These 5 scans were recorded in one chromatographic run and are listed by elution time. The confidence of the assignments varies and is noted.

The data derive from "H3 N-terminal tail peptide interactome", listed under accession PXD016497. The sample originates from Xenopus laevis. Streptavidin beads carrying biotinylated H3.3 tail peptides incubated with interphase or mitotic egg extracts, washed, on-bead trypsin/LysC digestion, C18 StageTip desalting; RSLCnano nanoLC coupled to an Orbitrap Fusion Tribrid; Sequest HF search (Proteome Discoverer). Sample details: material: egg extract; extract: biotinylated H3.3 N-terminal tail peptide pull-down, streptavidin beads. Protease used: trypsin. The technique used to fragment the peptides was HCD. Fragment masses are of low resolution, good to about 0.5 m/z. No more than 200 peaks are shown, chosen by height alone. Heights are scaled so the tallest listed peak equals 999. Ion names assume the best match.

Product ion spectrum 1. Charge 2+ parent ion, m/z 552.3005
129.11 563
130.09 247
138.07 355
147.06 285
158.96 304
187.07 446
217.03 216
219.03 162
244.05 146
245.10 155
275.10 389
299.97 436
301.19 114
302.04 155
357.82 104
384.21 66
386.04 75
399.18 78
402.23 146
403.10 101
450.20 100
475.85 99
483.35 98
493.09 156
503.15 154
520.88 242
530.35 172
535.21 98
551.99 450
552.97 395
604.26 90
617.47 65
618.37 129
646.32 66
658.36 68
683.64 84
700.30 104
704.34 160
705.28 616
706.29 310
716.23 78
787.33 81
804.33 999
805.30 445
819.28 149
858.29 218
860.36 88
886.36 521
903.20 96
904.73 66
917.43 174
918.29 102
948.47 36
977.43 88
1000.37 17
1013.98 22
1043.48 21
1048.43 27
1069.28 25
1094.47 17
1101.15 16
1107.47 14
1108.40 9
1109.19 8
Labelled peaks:
mz,ion
147.06,y1
275.10,y2
503.15,y4
618.37,y5
705.28,y6
804.33,y7
917.43,y8
187.07,b2
299.97,b3
399.18,b4
129.11,y1-H2O
787.33,y7-NH3
450.20,y8-H2O(2+)
158.96,a2
706.29,y6 iso1
805.30,y7 iso1
918.29,y8 iso1
Likeliest peptide: DAIVSDLDKK (confidence 98%)
Theoretical neutral mass: 1102.5870 Da
Precursor mass error: -0.5 ppm
Share of listed intensity explained: 49%
Backbone bonds with an ion: 7 of 9
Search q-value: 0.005
Neutral mass: 1102.586 Da

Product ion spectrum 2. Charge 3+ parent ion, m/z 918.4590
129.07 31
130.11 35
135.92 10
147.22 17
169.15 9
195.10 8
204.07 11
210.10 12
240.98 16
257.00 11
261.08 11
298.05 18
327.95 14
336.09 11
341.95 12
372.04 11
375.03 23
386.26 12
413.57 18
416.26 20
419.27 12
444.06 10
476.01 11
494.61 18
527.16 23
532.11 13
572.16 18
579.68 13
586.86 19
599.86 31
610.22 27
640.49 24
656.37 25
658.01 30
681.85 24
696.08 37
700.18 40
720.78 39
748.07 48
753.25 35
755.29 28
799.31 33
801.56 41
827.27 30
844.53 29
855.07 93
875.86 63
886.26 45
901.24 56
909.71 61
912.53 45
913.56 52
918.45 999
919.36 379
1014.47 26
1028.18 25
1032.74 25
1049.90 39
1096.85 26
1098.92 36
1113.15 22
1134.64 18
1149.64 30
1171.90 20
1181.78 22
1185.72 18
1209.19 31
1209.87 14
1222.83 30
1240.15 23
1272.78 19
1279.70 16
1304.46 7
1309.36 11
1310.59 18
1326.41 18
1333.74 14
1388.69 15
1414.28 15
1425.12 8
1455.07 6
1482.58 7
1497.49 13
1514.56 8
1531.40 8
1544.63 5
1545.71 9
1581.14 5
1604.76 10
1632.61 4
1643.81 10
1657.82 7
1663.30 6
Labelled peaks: none
Likeliest peptide: unknown
Neutral mass: 2752.355 Da

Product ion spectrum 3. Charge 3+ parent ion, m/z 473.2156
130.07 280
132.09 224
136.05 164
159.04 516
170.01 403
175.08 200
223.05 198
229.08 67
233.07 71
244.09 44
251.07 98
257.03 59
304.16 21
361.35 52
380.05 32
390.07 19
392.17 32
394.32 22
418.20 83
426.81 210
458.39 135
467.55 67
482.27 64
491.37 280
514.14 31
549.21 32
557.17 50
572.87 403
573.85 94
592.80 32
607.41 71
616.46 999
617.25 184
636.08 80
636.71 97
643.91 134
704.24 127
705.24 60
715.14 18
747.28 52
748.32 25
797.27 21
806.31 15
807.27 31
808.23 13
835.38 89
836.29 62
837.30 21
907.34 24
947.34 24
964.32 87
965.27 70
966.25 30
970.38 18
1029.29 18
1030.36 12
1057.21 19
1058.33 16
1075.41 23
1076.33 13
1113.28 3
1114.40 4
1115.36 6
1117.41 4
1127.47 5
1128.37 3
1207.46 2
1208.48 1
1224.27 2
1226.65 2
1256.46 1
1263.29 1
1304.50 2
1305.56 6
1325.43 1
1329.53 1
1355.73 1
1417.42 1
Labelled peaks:
mz,ion
175.08,y1
304.16,y2
418.20,y3
361.35,y5(2+)
426.81,y6(2+)
491.37,y7(2+)
572.87,y8(2+)
616.46,y9(2+)
557.17,y4-NH3
704.24,y5-NH3
835.38,y6-NH3
964.32,y7-NH3
482.27,y7-H2O(2+)
607.41,y9-H2O(2+)
136.05,imm. Y
159.04,imm. W
705.24,y5-NH3 iso1
836.29,y6-NH3 iso1
Likeliest peptide: WSYEMFRNER (confidence 99%)
Theoretical neutral mass: 1416.6245 Da
Precursor mass error: +0.4 ppm
Share of listed intensity explained: 55%
Backbone bonds with an ion: 8 of 9
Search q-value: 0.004
Neutral mass: 1416.625 Da

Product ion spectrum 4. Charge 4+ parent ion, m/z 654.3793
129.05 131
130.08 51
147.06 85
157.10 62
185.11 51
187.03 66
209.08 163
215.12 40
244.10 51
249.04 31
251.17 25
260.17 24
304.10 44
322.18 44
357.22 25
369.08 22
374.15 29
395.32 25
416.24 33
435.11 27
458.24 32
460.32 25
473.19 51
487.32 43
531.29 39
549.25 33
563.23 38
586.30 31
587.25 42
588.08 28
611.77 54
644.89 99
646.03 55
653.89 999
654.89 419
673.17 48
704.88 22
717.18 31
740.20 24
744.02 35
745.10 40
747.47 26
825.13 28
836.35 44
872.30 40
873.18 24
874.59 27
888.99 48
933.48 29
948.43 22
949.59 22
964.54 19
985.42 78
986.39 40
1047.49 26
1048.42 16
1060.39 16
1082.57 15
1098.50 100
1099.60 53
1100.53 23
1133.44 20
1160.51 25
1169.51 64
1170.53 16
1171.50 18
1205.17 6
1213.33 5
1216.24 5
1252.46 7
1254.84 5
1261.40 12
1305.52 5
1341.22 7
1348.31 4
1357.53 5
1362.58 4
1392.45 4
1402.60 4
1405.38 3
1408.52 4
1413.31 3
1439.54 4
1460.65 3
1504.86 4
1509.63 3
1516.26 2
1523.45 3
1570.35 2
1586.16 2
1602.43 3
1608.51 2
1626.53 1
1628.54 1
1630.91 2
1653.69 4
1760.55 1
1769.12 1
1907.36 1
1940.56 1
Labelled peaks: none
Likeliest peptide: no reliable match
Neutral mass: 2613.488 Da

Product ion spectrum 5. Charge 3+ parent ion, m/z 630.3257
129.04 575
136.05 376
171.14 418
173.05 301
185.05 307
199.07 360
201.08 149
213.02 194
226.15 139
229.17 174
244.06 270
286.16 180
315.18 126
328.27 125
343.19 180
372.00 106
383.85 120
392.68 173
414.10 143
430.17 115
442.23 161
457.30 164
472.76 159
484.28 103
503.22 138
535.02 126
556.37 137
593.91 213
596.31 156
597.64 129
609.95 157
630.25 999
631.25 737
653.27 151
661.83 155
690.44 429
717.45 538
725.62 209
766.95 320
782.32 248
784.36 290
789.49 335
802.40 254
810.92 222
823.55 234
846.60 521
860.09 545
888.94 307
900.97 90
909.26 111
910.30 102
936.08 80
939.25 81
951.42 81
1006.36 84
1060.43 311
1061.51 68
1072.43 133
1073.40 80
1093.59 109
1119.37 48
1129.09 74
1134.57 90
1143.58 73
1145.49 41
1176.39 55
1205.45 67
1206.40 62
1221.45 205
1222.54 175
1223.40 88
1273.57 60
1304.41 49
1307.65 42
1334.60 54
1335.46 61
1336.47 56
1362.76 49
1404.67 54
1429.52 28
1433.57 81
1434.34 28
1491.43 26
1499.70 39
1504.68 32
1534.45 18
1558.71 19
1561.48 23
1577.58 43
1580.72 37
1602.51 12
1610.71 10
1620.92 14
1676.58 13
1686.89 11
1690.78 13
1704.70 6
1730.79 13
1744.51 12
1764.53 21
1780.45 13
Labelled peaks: none
Likeliest peptide: not identified
Neutral mass: 1887.955 Da